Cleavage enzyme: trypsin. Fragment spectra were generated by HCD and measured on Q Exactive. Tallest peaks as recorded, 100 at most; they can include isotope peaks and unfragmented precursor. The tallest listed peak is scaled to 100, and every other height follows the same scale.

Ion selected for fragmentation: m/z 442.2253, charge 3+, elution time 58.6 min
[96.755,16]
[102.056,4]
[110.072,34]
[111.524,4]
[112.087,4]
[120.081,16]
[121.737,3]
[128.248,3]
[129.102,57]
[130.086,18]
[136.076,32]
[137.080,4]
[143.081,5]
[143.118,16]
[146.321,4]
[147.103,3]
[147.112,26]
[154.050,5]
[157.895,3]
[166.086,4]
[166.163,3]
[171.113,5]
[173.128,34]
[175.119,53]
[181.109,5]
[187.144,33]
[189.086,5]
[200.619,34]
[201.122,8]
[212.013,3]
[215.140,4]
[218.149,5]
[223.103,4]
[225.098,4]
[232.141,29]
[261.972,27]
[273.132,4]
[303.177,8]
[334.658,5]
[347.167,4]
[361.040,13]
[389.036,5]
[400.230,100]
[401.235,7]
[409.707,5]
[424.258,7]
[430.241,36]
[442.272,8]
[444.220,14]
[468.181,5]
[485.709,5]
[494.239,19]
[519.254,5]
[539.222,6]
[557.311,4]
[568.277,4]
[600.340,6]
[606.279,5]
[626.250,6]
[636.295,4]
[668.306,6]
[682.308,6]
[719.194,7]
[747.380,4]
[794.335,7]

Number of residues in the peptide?
12 residues long.

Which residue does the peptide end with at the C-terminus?
R (arginine).

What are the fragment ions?
y1 +R	175.119
y2 +Q	303.177
y3 +P	400.230
y3 2+	200.619
y5 +SL	600.340
b4	468.181
b5 +A	539.222
b6 +S	626.250
b8-H2O	794.335
a2	189.086
imm E	102.056
imm H	110.072
imm R-NH3	112.087
y3 2+ 13C	201.122
y3 13C	401.235

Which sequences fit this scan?
* SENHASVSLPQR	confident

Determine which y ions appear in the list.
y1, y2, y3 and y5.

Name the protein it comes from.
Uncharacterized protein (TRIADDRAFT_54404, B3RRX9, Trichoplax adhaerens), residues 598 to 609.